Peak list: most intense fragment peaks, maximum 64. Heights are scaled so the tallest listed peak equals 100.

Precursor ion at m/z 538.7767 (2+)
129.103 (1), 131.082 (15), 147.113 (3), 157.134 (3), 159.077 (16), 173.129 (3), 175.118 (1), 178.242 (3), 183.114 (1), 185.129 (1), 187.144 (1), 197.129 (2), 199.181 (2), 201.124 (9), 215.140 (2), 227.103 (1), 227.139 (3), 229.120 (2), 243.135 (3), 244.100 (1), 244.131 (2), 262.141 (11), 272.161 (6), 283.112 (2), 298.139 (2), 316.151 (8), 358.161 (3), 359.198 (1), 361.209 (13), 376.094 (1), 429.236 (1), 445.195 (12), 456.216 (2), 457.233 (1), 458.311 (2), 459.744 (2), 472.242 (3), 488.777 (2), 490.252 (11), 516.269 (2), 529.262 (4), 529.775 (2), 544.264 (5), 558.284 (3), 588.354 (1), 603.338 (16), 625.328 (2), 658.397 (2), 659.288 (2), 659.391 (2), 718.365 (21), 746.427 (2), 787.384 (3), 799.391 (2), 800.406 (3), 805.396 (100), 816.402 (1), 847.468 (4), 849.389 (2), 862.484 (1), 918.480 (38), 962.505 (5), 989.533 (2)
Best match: SAISDIEVDK
Match confidence: near certain
Formula: C45H77N11O19
Calculated monoisotopic mass: 1075.5397 Da
Mass error: -0.8 ppm
Share of listed intensity explained: 82%
Bond coverage: 8 of 9
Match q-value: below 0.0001
Source protein: Valine--tRNA ligase (glp-4, Q9U1Q4)
Taxon: Caenorhabditis elegans
Precursor neutral mass: 1075.539 Da
Residues the ladder does not order: S1-A2
Interpreted peaks:
- 129.103: y1-H2O
- 131.082: a2
- 147.113: y1
- 157.134: internal AI-CO
- 159.077: b2
- 173.129: internal IS-CO
- 183.114: internal IS-H2O
- 185.129: internal AI
- 201.124: internal IS
- 215.140: internal IE-CO
- 229.120: internal DI
- 243.135: internal IE
- 244.131: y2-H2O
- 262.141: y2
- 272.161: b3
- 298.139: internal ISD-H2O
- 316.151: internal ISD
- 358.161: internal DIE
- 359.198: b4
- 361.209: y3
- 429.236: internal ISDI
- 445.195: internal SDIE
- 457.233: internal DIEV
- 459.744: y8²⁺
- 472.242: y4-H2O
- 490.252: y4
- 529.775: p-H2O²⁺
- 603.338: y5
- 718.365: y6
- 787.384: y7-H2O
- 805.396: y7
- 918.480: y8

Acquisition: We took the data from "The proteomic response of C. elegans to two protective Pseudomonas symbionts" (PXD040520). The sample derives from Caenorhabditis elegans. Sample conditions: material: whole body; genotype: wild type; treatment: Escherichia coli OP50 (control); time: 12 h post L4 (young adult); medium: peptone-free medium plates. Digestion enzyme: trypsin. Fragmentation was carried out by HCD, with Orbitrap Fusion Lumos as the instrument.